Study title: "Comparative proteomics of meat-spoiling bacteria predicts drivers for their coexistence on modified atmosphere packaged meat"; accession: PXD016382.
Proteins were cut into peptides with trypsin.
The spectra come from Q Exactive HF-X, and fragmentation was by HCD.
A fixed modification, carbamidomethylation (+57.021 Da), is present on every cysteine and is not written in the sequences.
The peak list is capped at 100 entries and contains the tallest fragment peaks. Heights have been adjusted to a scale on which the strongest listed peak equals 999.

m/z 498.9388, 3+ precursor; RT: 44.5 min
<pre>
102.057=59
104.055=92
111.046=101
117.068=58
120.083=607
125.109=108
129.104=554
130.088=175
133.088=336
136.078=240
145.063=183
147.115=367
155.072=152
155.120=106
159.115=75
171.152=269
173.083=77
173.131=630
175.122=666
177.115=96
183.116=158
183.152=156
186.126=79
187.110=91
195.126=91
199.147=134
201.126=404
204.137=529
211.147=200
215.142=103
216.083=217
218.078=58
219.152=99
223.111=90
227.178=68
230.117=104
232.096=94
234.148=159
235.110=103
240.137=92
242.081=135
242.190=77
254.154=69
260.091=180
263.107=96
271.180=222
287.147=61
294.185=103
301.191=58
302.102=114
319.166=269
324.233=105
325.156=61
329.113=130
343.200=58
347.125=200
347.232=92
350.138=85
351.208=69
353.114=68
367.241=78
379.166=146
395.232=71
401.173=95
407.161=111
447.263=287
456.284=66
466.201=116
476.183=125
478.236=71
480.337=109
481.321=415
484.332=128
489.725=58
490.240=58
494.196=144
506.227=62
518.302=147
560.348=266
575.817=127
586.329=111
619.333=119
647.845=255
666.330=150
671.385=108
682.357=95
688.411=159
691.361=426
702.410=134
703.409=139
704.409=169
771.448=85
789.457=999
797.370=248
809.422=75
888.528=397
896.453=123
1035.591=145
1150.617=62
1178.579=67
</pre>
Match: LSGSDFVTQLKDGK - 0.99
Calculated monoisotopic mass: 1493.7726 Da
Explained intensity: 54%
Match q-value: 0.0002
Precursor neutral mass: 1493.795 Da
Order taken from the database: none
Identified fragments: 147.115 y1, 204.137 y2, 319.166 y3, 447.263 y4, 560.348 y5, 688.411 y6, 789.457 y7, 395.232 y7++, 888.528 y8, 1035.591 y9, 518.302 y9++, 1150.617 y10, 575.817 y10++, 619.333 y11++, 647.845 y12++, 691.361 y13++, 201.126 b2, 129.104 y1-H2O, 130.088 y1-NH3, 186.126 y2-H2O, 187.110 y2-NH3, 671.385 y6-NH3, 771.448 y7-H2O, 682.357 y13-H2O++, 183.116 b2-H2O, 240.137 b3-H2O, 173.131 a2, 117.068 int SG-CO, 145.063 int SG, 230.117 int TQ, 232.096 int SGS, 235.110 int DF-CO, 242.081 int GSD-H2O, 242.190 int LK, 260.091 int GSD, 263.107 int DF, 343.200 int TQL, 347.125 int SGSD, 350.138 int SDF, 407.161 int GSDF, 120.083 imm(F)